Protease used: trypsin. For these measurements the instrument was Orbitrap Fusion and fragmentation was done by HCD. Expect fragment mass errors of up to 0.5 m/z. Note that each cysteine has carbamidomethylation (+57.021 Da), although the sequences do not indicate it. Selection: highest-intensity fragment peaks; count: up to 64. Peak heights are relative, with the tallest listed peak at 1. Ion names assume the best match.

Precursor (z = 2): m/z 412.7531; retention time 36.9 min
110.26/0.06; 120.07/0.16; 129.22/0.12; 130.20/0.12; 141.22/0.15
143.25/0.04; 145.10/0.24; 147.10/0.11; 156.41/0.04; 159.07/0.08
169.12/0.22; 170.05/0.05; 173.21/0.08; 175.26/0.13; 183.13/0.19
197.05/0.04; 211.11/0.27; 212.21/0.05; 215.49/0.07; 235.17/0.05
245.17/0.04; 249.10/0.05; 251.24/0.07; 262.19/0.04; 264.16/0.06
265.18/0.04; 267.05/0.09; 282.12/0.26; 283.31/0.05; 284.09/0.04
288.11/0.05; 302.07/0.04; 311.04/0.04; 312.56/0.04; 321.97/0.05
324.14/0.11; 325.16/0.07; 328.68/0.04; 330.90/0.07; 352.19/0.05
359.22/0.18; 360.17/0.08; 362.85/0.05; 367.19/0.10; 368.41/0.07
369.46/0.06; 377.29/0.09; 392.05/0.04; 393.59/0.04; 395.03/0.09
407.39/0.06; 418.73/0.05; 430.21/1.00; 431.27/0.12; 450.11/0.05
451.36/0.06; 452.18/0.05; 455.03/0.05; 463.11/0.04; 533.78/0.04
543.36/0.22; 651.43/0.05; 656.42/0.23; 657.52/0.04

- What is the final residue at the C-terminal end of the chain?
  R = arginine.

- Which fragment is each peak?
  [(175.26, "y1 +R"), (430.21, "y4 +PGT"), (543.36, "y5 +I"), (656.42, "y6 +L"), (169.12, "b2 +AP"), (282.12, "b3 +L"), (264.16, "b3-H2O"), (141.22, "a2"), (377.29, "b4-H2O or y7 2+"), (431.27, "y4 iso1"), (657.52, "y6 iso1")]

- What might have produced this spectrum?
  APLIPGTR [secure]

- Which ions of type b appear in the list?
  b2 and b3.

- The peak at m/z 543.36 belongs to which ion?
  m/z 543.36: y5, the last 5 residues (IPGTR), charge 1+.

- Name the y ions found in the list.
  y1, y4, y5 and y6.

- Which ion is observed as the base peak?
  The signal at m/z 430.21 corresponds to y4, namely the last 4 residues (PGTR), charge 1+.